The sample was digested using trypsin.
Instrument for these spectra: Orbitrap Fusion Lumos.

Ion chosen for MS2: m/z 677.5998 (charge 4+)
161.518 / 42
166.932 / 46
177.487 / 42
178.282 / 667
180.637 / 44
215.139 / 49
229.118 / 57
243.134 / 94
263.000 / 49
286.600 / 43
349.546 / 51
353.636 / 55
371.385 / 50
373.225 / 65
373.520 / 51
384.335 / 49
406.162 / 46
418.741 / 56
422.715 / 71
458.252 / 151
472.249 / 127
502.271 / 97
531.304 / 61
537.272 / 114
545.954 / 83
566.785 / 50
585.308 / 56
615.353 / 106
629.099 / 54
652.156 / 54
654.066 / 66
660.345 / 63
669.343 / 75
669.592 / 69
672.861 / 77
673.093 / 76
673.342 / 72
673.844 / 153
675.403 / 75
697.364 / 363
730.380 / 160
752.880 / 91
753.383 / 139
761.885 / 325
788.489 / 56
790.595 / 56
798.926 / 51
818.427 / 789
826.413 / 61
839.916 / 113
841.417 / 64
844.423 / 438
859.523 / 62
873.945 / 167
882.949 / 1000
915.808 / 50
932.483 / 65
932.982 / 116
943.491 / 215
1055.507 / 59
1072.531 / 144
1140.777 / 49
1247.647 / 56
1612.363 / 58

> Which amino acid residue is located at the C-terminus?
K = lysine.

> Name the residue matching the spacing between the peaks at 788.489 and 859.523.
The spacing comes out at 71.034. That corresponds to alanine (A), residue mass 71.037.

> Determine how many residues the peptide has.
Its length is 23 residues.

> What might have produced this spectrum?
KMLELDNVELEFEEEALSEIAKK (99%)

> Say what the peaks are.
675.403 (y6), 788.489 (y7), 859.523 (y8), 697.364 (y12 2+), 761.885 (y13 2+), 818.427 (y14 2+), 545.954 (y14 3+), 882.949 (y15 2+), 932.483 (y16 2+), 373.225 (b3), 502.271 (b4), 615.353 (b5), 730.380 (b6), 844.423 (b7), 422.715 (b7 2+), 943.491 (b8), 472.249 (b8 2+), 1072.531 (b9), 752.880 (y13-H2O 2+), 873.945 (y15-H2O 2+), 826.413 (b7-H2O), 1055.507 (b9-NH3), 673.093 (prec-H2O 4+), 673.342 (prec-NH3 4+), 215.139 (int. LE-CO), 229.118 (int. LD), 243.134 (int. LE), 406.162 (int. EFE), 753.383 (y13-H2O 2+ 13C), 932.982 (y16 2+ 13C)